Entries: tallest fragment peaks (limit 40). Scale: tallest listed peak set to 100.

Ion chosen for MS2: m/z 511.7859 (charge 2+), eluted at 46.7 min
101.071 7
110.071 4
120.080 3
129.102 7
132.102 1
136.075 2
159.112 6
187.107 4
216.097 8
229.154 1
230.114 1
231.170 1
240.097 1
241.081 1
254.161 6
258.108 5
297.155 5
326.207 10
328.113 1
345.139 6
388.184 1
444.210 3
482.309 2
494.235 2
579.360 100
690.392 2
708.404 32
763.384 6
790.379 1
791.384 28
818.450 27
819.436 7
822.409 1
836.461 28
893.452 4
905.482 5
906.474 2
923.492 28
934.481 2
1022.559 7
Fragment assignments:
y(5): 579.360
y(6): 708.404
y(8): 923.492
y(7): 836.461
y(7)-H2O: 818.450
y(3): 326.207
int(SQ): 216.097
y(7)-NH3: 819.436
Q immonium: 101.071
precursor: 1022.559
int(PR): 254.161
a(2): 159.112
int(SQE): 345.139
y(8)-H2O: 905.482
b(3)-H2O: 297.155
int(QE): 258.108
b(2): 187.107
b(4): 444.210
y(8)-NH3: 906.474
y(6)-H2O: 690.392
y(4): 482.309
y(2): 229.154
int(QE-CO): 230.114
y(1): 132.102
int(QE-H2O): 240.097
Top hit: VSQEPRPPL [almost certain]
Calculated monoisotopic mass: 1021.5556 Da
Mass error: +1.6 ppm
Bonds covered: 8 of 8
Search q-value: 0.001
Protein: Ankyrin repeat domain-containing protein 17 (ANKRD17, O75179)
Protein's organism: Homo sapiens
Observed mass: 1021.557 Da
Stretches of unproven order: none

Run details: Sample source (organism): Homo sapiens. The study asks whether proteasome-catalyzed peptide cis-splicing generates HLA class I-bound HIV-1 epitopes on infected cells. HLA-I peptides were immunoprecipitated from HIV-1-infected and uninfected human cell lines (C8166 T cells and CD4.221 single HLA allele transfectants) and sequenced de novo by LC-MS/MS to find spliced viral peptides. Sample details: strain: CD4.221 HLA-C*03:03 transfectant; material: B cell line cells; treatment: HIV-1 NL4-3 infection; extract: HLA class I-bound peptides (W6/32 immunoprecipitation). No protease was used to prepare these peptides. Instrument for these spectra: Orbitrap Fusion Lumos.